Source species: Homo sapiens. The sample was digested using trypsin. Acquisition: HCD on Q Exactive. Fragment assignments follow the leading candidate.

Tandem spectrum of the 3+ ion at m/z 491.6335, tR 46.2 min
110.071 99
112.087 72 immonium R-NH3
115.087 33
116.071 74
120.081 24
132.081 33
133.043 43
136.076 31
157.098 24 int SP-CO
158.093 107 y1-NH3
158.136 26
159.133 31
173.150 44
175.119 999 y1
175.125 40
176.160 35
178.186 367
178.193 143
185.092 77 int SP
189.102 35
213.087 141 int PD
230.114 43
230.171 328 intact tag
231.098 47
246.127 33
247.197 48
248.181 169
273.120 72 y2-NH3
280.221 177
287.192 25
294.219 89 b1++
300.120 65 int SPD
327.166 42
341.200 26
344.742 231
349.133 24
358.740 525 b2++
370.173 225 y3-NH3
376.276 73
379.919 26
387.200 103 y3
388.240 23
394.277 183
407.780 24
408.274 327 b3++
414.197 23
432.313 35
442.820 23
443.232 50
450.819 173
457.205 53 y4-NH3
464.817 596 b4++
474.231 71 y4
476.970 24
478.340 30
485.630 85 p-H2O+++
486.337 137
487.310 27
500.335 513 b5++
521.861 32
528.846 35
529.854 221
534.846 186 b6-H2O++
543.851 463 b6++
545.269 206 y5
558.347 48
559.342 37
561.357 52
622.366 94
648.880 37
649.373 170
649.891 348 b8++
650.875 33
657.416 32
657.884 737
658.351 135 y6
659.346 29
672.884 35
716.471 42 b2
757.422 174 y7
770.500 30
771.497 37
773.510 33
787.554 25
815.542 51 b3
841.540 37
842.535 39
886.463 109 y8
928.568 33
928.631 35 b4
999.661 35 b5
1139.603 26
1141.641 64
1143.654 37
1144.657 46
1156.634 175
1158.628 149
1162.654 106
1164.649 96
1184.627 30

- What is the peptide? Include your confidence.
    (tmt)-K(tmt)EVLASPDR, probability 99%

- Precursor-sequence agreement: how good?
  The theoretical m/z is 491.6328, which gives an error of +1.5 ppm.